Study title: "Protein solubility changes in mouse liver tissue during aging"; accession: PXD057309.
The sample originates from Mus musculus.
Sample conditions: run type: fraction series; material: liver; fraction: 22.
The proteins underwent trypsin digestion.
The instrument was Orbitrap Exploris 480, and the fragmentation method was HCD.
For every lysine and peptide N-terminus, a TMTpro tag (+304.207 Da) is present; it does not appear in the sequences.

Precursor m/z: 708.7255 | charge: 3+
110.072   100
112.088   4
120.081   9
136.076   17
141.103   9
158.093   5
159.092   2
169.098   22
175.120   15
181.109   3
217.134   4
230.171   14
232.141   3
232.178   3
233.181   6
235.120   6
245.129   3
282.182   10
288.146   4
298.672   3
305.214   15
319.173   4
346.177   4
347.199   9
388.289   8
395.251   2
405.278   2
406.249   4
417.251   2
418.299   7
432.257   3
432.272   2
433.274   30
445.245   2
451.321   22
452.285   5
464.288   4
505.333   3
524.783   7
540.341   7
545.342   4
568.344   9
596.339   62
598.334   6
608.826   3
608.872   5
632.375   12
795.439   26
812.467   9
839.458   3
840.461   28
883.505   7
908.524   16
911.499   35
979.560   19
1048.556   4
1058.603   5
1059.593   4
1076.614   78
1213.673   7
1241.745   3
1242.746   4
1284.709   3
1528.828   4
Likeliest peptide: QYPFAHPAIYSLLSGR
Assignment confidence: almost certain, 99%
Elemental formula: C94[13C]7H151N23[15N]2O25
Intensity explained: 83%
Backbone bonds with an ion: 14 of 15
Measured neutral mass: 2123.155 Da
Order taken from the database: P3-F4
Fragment ions:
110.072   100 (immonium H)
112.088   4 (immonium R-NH3)
120.081   9 (immonium F)
136.076   17 (immonium Y)
141.103   9 (internal PA-CO)
158.093   5 (y1-NH3)
159.092   2 (unassigned)
169.098   22 (internal PA)
175.120   15 (y1)
181.109   3 (unassigned)
217.134   4 (internal PF-CO)
230.171   14 (unassigned)
232.141   3 (y2)
232.178   3 (unassigned)
233.181   6 (unassigned)
235.120   6 (internal HP)
245.129   3 (internal PF)
282.182   10 (internal PAI)
288.146   4 (unassigned)
298.672   3 (unassigned)
305.214   15 (whole tag)
319.173   4 (y3)
346.177   4 (unassigned)
347.199   9 (unassigned)
388.289   8 (unassigned)
395.251   2 (unassigned)
405.278   2 (a1)
406.249   4 (unassigned)
417.251   2 (unassigned)
418.299   7 (unassigned)
432.257   3 (y4)
432.272   2 (unassigned)
433.274   30 (b1)
445.245   2 (internal PAIY)
451.321   22 (unassigned)
452.285   5 (unassigned)
464.288   4 (unassigned)
505.333   3 (unassigned)
524.783   7 (b6++)
540.341   7 (unassigned)
545.342   4 (y5)
568.344   9 (a2)
596.339   62 (b2)
598.334   6 (y11-H2O++)
608.826   3 (b8++)
608.872   5 (unassigned)
632.375   12 (y6)
795.439   26 (y7)
812.467   9 (a4)
839.458   3 (unassigned)
840.461   28 (b4)
883.505   7 (a5)
908.524   16 (y8)
911.499   35 (b5)
979.560   19 (y9)
1048.556   4 (b6)
1058.603   5 (y10-H2O)
1059.593   4 (y10-NH3)
1076.614   78 (y10)
1213.673   7 (y11)
1241.745   3 (unassigned)
1242.746   4 (unassigned)
1284.709   3 (y12)
1528.828   4 (y14)